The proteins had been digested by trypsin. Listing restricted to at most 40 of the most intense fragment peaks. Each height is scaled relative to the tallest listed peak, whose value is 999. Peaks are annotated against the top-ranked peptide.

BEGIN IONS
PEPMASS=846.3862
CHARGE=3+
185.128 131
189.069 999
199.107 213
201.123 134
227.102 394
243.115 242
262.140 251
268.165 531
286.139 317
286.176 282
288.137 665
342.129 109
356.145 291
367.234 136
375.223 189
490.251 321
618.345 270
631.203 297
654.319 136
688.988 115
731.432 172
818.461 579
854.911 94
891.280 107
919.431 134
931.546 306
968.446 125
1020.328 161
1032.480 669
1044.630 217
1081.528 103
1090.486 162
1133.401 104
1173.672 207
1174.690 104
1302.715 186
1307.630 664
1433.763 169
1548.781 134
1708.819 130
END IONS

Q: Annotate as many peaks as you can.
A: 262.140 -> y2 +DK; 375.223 -> y3 +I; 490.251 -> y4 +D; 618.345 -> y5 +K; 731.432 -> y6 +L; 818.461 -> y7 +S; 931.546 -> y8 +L; 1044.630 -> y9 +L; 1173.672 -> y10 +E; 1302.715 -> y11 +E; 1433.763 -> y12 +M; 1548.781 -> y13 +D; 1708.819 -> y14 +C[Carbamidomethyl]; 854.911 -> y14++; 919.431 -> y15++ +E; 1032.480 -> y17++ +PE; 189.069 -> b2 +GM; 288.137 -> b3 +V; 199.107 -> int(PE-CO); 201.123 -> int(LS); 227.102 -> int(PE); 286.139 -> int(VAD); 342.129 -> int(DPE); 356.145 -> int(PEE); 631.203 -> int(PEEC[Carbamidomethyl]D)

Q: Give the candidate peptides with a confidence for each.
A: {"GMVADPEEC[Carbamidomethyl]DMEELLSLKDIDK": "secure"}

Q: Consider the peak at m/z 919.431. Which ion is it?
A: That peak, m/z 919.431, is y15++: the last 15 residues (ECDMEELLSLKDIDK), charge 2+.

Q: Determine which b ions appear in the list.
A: b2 and b3.